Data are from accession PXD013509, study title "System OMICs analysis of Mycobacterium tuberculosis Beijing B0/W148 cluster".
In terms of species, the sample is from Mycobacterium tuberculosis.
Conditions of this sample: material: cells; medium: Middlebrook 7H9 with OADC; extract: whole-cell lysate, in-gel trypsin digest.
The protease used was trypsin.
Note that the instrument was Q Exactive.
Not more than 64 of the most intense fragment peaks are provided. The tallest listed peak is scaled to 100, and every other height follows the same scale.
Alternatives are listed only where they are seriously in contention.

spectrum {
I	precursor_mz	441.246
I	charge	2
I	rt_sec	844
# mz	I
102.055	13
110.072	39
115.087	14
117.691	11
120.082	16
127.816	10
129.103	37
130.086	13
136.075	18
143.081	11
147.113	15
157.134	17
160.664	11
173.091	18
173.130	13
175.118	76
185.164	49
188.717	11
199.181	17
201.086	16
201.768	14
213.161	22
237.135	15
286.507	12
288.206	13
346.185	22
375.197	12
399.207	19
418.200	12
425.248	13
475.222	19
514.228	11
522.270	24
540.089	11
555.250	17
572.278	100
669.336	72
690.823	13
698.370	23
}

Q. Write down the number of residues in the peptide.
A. The peptide is 8 residues long.

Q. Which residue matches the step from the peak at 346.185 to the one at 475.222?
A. Between the peaks lies a gap of 129.037, matching glutamate (E), for which the residue mass is 129.043.

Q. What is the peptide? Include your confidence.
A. IVPPEGNR 99%

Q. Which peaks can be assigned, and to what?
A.
102.055,imm(E)
175.118,y(1)
185.164,a(2)
213.161,b(2)
346.185,y(3)
475.222,y(4)
555.250,y(5)-NH3
572.278,y(5)
669.336,y(6)

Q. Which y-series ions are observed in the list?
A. y1, y3, y4, y5 and y6.

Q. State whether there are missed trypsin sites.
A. It has none.

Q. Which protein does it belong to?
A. Penicillin-binding protein 1A (ponA1, P71707), residues 186 to 193.

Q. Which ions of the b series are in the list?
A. b2.